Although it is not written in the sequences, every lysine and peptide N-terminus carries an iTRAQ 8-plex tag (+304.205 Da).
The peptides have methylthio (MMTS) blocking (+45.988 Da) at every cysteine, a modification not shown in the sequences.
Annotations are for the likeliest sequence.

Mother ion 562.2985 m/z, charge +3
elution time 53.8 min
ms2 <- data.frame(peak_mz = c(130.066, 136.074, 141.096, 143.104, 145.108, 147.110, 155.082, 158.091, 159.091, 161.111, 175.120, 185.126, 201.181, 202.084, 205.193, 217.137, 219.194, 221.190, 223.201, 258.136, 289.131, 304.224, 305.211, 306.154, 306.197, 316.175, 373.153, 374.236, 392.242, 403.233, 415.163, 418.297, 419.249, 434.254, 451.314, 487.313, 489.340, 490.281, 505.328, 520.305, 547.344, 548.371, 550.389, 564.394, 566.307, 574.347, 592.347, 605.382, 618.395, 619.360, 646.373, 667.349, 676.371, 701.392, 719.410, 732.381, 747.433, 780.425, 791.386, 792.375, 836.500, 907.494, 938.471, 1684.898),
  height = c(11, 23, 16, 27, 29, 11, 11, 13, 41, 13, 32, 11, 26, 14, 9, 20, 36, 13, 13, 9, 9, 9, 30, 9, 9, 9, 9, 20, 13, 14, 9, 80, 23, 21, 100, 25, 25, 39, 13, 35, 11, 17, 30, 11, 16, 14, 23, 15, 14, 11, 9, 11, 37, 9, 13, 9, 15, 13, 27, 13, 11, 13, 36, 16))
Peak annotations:
158.091 → y1-NH3
159.091 → immonium W
175.120 → y1
289.131 → y2-NH3
305.211 → cleaved tag
306.154 → y2
373.153 → internal-DWA
418.297 → b1
419.249 → y3
487.313 → b2-H2O
490.281 → y4
505.328 → b2
619.360 → b3
676.371 → y5
747.433 → b4
791.386 → y6
938.471 → y7
What it could be:
1) ISNQFDWALMR	99%
Modifications: only the fixed ones
Formula: C69[13C]7H117N20[15N]O20S
Intensity explained: 35%
Bonds covered: 10 of 10
Neutral mass: 1683.874 Da

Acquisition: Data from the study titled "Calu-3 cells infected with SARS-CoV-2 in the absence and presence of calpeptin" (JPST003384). Material from Homo sapiens was analysed. The study examines how the proteome of the human lung adenocarcinoma cell line Calu-3 changes on SARS-CoV-2 infection. Infection was done with and without calpeptin, a cysteine protease inhibitor that acts on the viral protease Mpro and on host cathepsin L and calpain. Each sample was fractionated, apparently by cation exchange, and the fractions were analysed by LC-MS/MS. Sample details: strain: Calu-3; material: cells. For digestion, trypsin was used. Acquisition instrument: TripleTOF 5600.